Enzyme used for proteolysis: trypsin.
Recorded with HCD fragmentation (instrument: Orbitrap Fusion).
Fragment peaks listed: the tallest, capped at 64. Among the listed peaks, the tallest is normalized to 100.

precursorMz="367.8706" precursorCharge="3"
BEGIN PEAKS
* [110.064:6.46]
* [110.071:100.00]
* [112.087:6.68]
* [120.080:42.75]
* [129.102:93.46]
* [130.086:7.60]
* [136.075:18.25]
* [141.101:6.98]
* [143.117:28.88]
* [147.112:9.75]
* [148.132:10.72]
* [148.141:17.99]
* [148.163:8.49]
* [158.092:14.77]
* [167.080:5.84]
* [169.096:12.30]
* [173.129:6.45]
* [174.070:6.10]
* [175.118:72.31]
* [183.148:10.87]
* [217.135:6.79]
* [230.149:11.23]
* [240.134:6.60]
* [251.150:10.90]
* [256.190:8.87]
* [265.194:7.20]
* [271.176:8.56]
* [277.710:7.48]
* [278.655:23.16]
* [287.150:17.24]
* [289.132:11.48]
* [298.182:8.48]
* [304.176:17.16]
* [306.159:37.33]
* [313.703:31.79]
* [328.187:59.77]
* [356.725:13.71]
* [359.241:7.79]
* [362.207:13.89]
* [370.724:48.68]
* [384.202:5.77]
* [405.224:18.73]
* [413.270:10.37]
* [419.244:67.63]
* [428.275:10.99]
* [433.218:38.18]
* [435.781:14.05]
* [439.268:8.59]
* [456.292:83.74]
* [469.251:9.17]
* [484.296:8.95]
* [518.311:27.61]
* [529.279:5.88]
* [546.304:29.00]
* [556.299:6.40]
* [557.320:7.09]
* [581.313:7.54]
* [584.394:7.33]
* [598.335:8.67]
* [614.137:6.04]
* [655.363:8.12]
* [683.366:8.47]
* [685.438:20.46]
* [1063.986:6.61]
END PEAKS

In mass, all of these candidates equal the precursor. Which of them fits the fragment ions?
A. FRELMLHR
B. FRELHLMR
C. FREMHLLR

(B)
The b and y ions that match come to 6 for A, 9 for B and 3 for C.

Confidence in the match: almost certain, 99%
Matched peaks:
110.071 immonium H
112.087 immonium R-NH3
120.080 immonium F
158.092 y1-NH3
175.118 y1
251.150 int. LH
278.655 y4 2+
287.150 b2-NH3
289.132 y2-NH3
304.176 b2
306.159 y2
405.224 a3
419.244 y3
433.218 b3
469.251 y7-NH3 2+
518.311 a4
529.279 b4-NH3
546.304 b4
556.299 y4
655.363 a5
683.366 b5